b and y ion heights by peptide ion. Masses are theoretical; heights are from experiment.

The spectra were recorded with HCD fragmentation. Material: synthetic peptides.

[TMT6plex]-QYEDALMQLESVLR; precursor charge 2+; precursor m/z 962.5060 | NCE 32
175.119	490	y1+
288.203	60	y2+
358.229	679	b1+
474.303	390	y4+
521.292	250	b2+
603.346	70	y5+
650.335	230	b3+
765.362	999	b4+
836.399	220	b5+
844.489	90	y7+
949.483	549	b6+
975.529	270	y8+
1080.523	280	b7+
1088.613	130	y9+
1159.650	909	y10+
1208.582	210	b8+
1274.677	310	y11+
1321.666	90	b9+
1403.720	270	y12+
1450.708	170	b10+
1566.783	569	y13+
1636.809	120	b12+

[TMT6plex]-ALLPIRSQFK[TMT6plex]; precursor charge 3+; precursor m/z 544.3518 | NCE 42
301.207	350	b1+
376.276	270	y1+
414.291	649	b2+
447.310	80	b6++
447.772	10	y5++
490.826	20	b7++
523.344	280	y2+
527.375	999	b3+
552.840	160	y7++
554.856	30	b8++
609.382	100	y8++
624.428	30	b4+
628.390	20	b9++
651.403	100	y3+
665.924	90	y9++
1104.673	50	y7+

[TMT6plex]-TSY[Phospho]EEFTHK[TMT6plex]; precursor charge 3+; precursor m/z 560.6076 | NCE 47
257.171	240	y2++
331.218	150	b1+
376.276	999	y1+
418.250	200	b2+
513.335	200	y2+
614.382	80	y3+
661.280	100	b3+
790.322	130	b4+
919.365	120	b5+
1066.433	40	b6+

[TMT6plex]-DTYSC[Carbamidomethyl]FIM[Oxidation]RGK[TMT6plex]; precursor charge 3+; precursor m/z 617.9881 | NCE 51
295.203	110	y3++
345.197	909	b1+
376.276	340	y1+
433.297	669	y2+
446.245	999	b2+
589.398	20	y3+
609.308	769	b3+
696.340	629	b4+
856.371	420	b5+
1003.439	120	b6+
1116.523	30	b7+
1476.681	40	b10+

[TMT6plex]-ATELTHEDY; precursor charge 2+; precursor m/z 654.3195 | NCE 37
182.081	80	y1+
297.108	20	y2+
301.207	60	b1+
402.255	60	b2+
441.748	170	b6++
506.269	150	b7++
531.298	529	b3+
563.210	90	y4+
563.783	270	b8++
644.382	609	b4+
664.257	20	y5+
745.429	999	b5+
882.488	30	b6+

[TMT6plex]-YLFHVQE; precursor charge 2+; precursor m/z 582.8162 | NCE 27
276.119	400	y2+
375.187	130	y3+
393.234	30	b1+
395.726	999	b4++
445.260	450	b5++
506.318	90	b2+
509.290	909	b6++
512.246	60	y4+
653.386	390	b3+
659.315	10	y5+
790.445	519	b4+
889.513	410	b5+

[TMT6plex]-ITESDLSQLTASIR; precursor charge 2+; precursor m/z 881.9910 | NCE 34
175.119	480	y1+
288.203	80	y2+
343.254	839	b1+
375.235	100	y3+
444.302	240	b2+
446.272	100	y4+
547.320	120	y5+
552.306	50	y10++
573.345	350	b3+
775.404	999	b5+
788.462	70	y7+
875.495	210	y8+
888.488	360	b6+
975.520	210	b7+
988.579	929	y9+
1103.605	420	y10+
1190.638	410	y11+
1216.662	190	b9+
1317.710	80	b10+
1319.680	230	y12+
1388.747	60	b11+
1420.728	899	y13+
1475.779	60	b12+
1588.863	80	b13+